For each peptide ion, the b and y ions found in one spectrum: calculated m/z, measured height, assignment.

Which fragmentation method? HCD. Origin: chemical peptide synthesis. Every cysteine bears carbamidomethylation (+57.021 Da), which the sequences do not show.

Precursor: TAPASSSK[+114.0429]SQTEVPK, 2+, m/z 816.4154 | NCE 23
244.1656 15 y2
270.1448 1 b3
341.1819 1 b4
343.2340 3 y3
428.2140 1 b5
573.3243 1 y5
646.3281 1 y11^2
730.3730 100 y13^2
765.8915 2 y14^2
788.4149 4 y7
844.4159 2 b8
1030.5527 1 y8
1204.6168 3 y10
1289.5968 1 b12
1291.6488 3 y11
1388.6652 12 b13
1459.7388 1 y13

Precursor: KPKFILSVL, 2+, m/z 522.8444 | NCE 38
132.1019 100 y1
226.1550 52 b2
231.1703 47 y2
307.7049 3 b5^2
318.2024 3 y3
354.2500 10 b3
364.2469 6 b6^2
407.7629 8 b7^2
501.3184 18 b4
614.4025 48 b5
727.4865 36 b6
814.5186 99 b7
913.5870 23 b8
916.5866 3 y8

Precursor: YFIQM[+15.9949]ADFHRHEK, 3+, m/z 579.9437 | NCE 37
147.1128 43 y1
207.1108 5 y3^2
276.1554 23 y2
311.1390 98 b2
353.6908 15 y5^2
413.2143 34 y3
427.2250 57 y6^2
484.7385 16 y7^2
520.2570 26 y8^2
552.2817 18 b4
569.3154 51 y4
585.2579 16 b9^2
593.7747 26 y9^2
657.8040 28 y10^2
706.3743 61 y5
714.3461 41 y11^2
787.8802 13 y12^2
853.4427 100 y6
968.4697 43 y7
1039.5068 61 y8
1186.5422 25 y9

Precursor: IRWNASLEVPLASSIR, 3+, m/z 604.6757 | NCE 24
364.6956 1 b6^2
372.2242 62 y7^2
421.2376 3 b7^2
421.7584 6 y8^2
462.2671 6 y4
485.7589 19 b8^2
533.3042 12 y5
535.2931 8 b9^2
583.8195 2 b10^2
641.3518 3 b5
646.3882 7 y6
728.3839 7 b6
743.4410 100 y7
841.4679 9 b7
842.5094 7 y8
970.5105 49 b8
1069.5789 31 b9